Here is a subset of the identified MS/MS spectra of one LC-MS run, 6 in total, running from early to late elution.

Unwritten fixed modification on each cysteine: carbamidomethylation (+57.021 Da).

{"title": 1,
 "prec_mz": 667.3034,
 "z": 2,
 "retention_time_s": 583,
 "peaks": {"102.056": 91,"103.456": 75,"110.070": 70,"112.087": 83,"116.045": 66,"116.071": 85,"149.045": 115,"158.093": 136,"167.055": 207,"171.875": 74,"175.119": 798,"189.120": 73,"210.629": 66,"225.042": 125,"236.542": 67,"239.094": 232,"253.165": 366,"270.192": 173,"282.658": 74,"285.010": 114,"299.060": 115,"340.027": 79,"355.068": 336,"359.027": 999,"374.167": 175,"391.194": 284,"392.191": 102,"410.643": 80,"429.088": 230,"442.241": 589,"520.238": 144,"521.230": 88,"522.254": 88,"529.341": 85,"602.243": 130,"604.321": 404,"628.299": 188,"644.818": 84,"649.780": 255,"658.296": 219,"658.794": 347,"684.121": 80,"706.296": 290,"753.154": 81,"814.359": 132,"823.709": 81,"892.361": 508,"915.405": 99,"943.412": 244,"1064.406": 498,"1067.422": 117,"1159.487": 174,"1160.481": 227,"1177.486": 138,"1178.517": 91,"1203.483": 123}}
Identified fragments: 102.056 -> imm(E); 112.087 -> imm(R-17); 158.093 -> y1-17; 175.119 -> y1; 253.165 -> b2-17; 270.192 -> b2; 374.167 -> y3-17; 391.194 -> y3; 442.241 -> b4; 520.238 -> y4; 602.243 -> y11-17^2; 628.299 -> b6; 658.296 -> precursor-18^2; 658.794 -> precursor-17^2; 706.296 -> y6; 814.359 -> b8; 892.361 -> y8; 943.412 -> b9; 1064.406 -> y10; 1159.487 -> b11; 1160.481 -> b11 iso1; 1203.483 -> y11-17
Peptide candidates:
1. IRGDGEGEESER (99%)
Explained intensity: 54%
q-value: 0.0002
Neutral mass: 1332.592 Da

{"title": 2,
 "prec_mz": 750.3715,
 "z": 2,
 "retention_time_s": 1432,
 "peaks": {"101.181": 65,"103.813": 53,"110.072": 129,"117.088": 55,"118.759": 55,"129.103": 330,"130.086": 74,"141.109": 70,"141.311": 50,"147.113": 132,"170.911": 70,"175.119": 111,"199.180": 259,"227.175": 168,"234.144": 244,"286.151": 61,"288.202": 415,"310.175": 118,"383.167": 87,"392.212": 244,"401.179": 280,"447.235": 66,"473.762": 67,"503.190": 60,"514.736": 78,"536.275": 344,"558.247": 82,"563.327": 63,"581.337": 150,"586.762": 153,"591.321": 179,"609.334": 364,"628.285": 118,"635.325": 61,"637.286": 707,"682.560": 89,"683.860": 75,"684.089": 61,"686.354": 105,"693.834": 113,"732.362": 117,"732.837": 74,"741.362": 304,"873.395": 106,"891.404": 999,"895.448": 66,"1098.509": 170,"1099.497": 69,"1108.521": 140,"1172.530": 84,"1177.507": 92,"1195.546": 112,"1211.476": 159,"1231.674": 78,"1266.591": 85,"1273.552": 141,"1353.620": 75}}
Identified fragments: 110.072 -> imm(H); 129.103 -> y1-18; 130.086 -> y1-17; 147.113 -> y1; 199.180 -> a2; 227.175 -> b2; 234.144 -> y2; 383.167 -> int TGSH; 392.212 -> y4; 514.736 -> y10^2; 558.247 -> y11^2; 581.337 -> a6; 586.762 -> y12^2; 591.321 -> b6-18; 609.334 -> b6; 628.285 -> y13-18^2; 637.286 -> y13^2; 693.834 -> y14^2; 741.362 -> precursor-18^2; 873.395 -> y9-18; 891.404 -> y9; 1108.521 -> b11; 1172.530 -> y12; 1195.546 -> b12; 1266.591 -> b13; 1273.552 -> y13; 1353.620 -> b14
Peptide candidates:
1. LLTGSHPSEADSASK (99%)
Explained intensity: 64%
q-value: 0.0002
Protein's organism: Marchantia polymorpha
Neutral mass: 1498.728 Da

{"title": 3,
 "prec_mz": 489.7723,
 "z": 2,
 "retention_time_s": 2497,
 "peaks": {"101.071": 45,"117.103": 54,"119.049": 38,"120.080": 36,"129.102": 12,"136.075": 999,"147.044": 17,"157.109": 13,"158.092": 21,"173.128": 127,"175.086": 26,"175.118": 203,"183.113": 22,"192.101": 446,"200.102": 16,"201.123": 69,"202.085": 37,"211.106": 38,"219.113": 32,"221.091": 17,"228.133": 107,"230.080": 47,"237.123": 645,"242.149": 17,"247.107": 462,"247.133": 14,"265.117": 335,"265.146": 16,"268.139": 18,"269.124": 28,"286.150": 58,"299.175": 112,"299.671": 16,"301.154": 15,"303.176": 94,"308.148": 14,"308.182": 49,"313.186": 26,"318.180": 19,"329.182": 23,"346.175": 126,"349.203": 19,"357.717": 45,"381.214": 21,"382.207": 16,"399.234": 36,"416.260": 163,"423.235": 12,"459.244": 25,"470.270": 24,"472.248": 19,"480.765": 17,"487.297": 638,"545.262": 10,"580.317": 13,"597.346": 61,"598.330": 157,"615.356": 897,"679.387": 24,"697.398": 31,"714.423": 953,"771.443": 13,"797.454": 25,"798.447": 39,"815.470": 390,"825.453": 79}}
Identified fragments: 101.071 -> imm(Q); 136.075 -> imm(Y); 157.109 -> y1-18; 158.092 -> y1-17; 173.128 -> int TV-28; 175.118 -> y1; 183.113 -> int TV-18; 200.102 -> int QA; 201.123 -> int TV; 228.133 -> int VQ; 237.123 -> a2; 242.149 -> int LQ; 247.107 -> b2-18; 265.117 -> b2; 286.150 -> y2-17; 299.671 -> y5-17^2; 303.176 -> y2; 308.182 -> y5^2; 313.186 -> int QAL; 329.182 -> int TVQ; 346.175 -> b3-18; 349.203 -> y6-17^2; 357.717 -> y6^2; 399.234 -> y3-17; 416.260 -> y3; 470.270 -> y4-17; 480.765 -> precursor-18^2; 487.297 -> y4; 598.330 -> y5-17; 615.356 -> y5; 697.398 -> y6-17; 714.423 -> y6; 797.454 -> y7-18; 798.447 -> y7-17; 815.470 -> y7
Peptide candidates:
1. YTVQALQR (99%)
Explained intensity: 84%
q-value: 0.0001
Protein's organism: Marchantia polymorpha
Neutral mass: 977.530 Da

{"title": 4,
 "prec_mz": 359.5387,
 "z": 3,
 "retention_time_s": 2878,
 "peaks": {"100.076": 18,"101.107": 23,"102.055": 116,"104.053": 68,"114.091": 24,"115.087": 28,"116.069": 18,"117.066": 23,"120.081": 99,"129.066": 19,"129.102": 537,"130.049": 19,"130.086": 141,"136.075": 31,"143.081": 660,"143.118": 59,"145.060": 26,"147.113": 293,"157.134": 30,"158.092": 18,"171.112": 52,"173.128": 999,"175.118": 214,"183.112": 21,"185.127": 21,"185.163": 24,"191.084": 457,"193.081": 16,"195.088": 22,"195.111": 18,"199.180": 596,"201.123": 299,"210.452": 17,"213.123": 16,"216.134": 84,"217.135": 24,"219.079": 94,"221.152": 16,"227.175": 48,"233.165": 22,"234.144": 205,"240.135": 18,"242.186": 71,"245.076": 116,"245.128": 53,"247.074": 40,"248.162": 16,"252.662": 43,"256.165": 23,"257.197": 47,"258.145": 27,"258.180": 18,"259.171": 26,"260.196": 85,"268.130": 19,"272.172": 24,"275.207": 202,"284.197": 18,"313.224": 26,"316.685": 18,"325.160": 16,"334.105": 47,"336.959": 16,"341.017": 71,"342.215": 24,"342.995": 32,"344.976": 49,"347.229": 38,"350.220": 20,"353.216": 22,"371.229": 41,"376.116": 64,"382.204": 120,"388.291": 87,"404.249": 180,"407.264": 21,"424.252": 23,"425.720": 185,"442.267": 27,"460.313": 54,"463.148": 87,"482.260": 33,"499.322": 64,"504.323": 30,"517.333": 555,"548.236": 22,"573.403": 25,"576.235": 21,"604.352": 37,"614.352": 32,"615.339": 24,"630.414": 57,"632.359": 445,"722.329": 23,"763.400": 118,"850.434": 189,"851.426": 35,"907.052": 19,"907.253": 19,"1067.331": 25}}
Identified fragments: 101.107 -> imm(K); 102.055 -> imm(E); 104.053 -> imm(M); 129.102 -> y1-18; 130.086 -> y1-17; 147.113 -> y1; 199.180 -> a2; 227.175 -> b2; 257.197 -> y2-18; 258.180 -> y2-17; 259.171 -> y4^2; 275.207 -> y2; 316.685 -> y5^2; 334.105 -> int SMD; 353.216 -> int EIK-18; 371.229 -> int EIK; 376.116 -> int MDE; 382.204 -> y6^2; 388.291 -> y3; 425.720 -> y7^2; 463.148 -> int SMDE; 482.260 -> y8^2; 499.322 -> y4-18; 517.333 -> y4; 614.352 -> y5-18; 615.339 -> y5-17; 632.359 -> y5; 763.400 -> y6; 850.434 -> y7
Peptide candidates:
1. LISMDEIKK (99%)
Explained intensity: 45%
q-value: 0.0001
Neutral mass: 1075.594 Da

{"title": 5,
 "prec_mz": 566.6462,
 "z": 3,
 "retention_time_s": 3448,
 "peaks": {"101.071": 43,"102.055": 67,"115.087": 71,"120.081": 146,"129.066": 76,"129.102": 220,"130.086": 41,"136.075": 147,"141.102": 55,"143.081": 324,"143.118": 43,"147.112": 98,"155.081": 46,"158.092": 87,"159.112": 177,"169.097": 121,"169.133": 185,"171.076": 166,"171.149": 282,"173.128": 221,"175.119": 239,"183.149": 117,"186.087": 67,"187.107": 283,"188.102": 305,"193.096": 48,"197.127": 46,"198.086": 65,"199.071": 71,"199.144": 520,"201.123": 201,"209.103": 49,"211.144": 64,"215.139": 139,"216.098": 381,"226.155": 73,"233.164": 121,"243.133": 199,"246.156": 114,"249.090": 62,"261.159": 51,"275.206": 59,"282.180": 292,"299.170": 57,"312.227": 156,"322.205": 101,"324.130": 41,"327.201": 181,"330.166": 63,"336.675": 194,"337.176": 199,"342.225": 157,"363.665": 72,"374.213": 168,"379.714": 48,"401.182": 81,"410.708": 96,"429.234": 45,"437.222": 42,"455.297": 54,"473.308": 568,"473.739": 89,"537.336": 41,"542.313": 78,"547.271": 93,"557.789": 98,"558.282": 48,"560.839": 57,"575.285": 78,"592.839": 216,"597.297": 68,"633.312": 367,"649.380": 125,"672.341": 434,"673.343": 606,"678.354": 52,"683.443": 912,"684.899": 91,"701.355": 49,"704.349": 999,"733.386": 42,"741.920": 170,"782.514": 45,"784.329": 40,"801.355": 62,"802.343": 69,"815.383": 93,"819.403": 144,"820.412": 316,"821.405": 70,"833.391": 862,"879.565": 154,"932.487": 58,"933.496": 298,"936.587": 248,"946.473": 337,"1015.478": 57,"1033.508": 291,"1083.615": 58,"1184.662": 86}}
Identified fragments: 129.102 -> y1-18; 130.086 -> y1-17; 147.112 -> y1; 188.102 -> a2; 198.086 -> b2-18; 199.071 -> b2-17; 216.098 -> b2; 275.206 -> y2; 299.170 -> int NAL; 327.201 -> int PTK; 342.225 -> y6^2; 401.182 -> int M[Oxidation]GPV; 455.297 -> y4-18; 473.308 -> y4; 537.336 -> int PLPTK; 542.313 -> y10^2; 560.839 -> y11-64^2; 592.839 -> y11^2; 597.297 -> b6-18; 649.380 -> y12^2; 683.443 -> y6; 684.899 -> y13^2; 741.920 -> y14^2; 782.514 -> y7; 801.355 -> b8-18; 802.343 -> b8-17; 879.565 -> y8; 936.587 -> y9; 1015.478 -> b10; 1083.615 -> y10; 1184.662 -> y11
Peptide candidates:
1. NTNALTM[Oxidation]GPVPLPTKK (99%)
Explained intensity: 30%
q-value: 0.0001
Protein's organism: Marchantia polymorpha
Neutral mass: 1696.917 Da
Apparently also in the isolation window: VSLEACVQAR (2+), giving 175.119 -> y1; 187.107 -> b2; 246.156 -> y2; 374.213 -> y3; 429.234 -> b4; 633.312 -> y5; 704.349 -> y6; 833.391 -> y7; 946.473 -> y8; 1033.508 -> y9

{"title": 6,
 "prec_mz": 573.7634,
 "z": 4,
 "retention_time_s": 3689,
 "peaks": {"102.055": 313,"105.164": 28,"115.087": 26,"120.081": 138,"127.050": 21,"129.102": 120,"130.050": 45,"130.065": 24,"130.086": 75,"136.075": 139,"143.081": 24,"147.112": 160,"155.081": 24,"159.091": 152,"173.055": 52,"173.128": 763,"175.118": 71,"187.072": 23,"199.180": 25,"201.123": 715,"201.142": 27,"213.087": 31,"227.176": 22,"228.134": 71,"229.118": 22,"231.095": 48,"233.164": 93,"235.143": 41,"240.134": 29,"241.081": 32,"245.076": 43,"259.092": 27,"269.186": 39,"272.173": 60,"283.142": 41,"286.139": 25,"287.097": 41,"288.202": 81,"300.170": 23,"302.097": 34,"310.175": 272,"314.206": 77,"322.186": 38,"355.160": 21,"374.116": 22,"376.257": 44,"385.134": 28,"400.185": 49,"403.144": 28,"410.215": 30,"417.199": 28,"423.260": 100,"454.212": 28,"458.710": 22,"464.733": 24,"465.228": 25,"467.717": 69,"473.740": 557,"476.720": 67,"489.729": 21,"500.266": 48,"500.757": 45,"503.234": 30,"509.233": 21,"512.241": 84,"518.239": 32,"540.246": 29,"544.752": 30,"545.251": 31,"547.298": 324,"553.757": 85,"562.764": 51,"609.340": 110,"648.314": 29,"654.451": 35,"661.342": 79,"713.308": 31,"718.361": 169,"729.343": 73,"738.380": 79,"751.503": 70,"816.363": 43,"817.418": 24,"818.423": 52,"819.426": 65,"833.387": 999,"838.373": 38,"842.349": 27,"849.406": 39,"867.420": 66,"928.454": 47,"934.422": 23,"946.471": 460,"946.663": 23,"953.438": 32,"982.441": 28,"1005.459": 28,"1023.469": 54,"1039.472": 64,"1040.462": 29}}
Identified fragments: 102.055 -> a1; 129.102 -> y1-18; 130.086 -> y1-17; 136.075 -> imm(Y); 147.112 -> y1; 159.091 -> imm(W); 240.134 -> b2-18; 302.097 -> int EGD; 310.175 -> y2; 374.116 -> int EED; 403.144 -> int TEGD; 423.260 -> y3; 467.717 -> b8-18^2; 476.720 -> b8^2; 503.234 -> b9-18^2; 509.233 -> int HLEE; 512.241 -> b9^2; 553.757 -> b10-18^2; 562.764 -> b10^2; 609.340 -> y4; 713.308 -> b13^2; 738.380 -> y5; 842.349 -> b15^2; 849.406 -> y6-18; 867.420 -> y6; 934.422 -> b8-18; 982.441 -> y7; 1005.459 -> b9-18; 1023.469 -> b9; 1039.472 -> y8
Peptide candidates:
1. EKHLEEDAATEGDEEWIYK (99%)
Explained intensity: 27%
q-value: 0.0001
Protein's organism: Marchantia polymorpha
Neutral mass: 2291.024 Da

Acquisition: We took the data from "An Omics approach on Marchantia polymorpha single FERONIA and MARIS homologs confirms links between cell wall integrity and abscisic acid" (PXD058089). The biological source of the sample is Marchantia polymorpha. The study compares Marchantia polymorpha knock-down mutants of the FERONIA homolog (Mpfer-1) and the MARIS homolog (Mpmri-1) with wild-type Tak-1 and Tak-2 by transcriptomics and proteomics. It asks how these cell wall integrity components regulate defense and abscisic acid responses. Recorded for this sample: run type: fraction series; material: thallus with rhizoids; pooled conditions: Tak-1, Tak-2, Mpfer-1, Mpmri-1; extract: strong cation exchange fractionation; fraction: SCX fraction 7. The protease used was trypsin. Setup: Q Exactive Plus, HCD.